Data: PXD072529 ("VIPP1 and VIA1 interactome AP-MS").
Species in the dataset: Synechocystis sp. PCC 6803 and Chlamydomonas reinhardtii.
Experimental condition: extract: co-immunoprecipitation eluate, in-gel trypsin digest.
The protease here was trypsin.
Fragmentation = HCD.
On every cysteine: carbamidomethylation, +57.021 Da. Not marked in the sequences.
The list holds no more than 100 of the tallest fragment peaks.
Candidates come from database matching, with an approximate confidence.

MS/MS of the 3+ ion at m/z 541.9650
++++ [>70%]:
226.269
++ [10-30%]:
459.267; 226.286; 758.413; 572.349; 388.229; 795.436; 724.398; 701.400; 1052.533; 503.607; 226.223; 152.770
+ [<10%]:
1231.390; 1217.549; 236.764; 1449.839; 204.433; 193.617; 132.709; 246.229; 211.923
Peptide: VGGKGPDLAAGELAAAAR, 90%
Modified residues: none
Protein's organism: Chlamydomonas reinhardtii
Order not shown by the fragments: V1-L8, A15-R18
Fragment annotation: 459.27 is y5 | 758.41 is y8 | 572.35 is y6 | 388.23 is y4 | 795.44 is b9 | 724.40 is b8 | 701.40 is y7 | 1052.53 is b12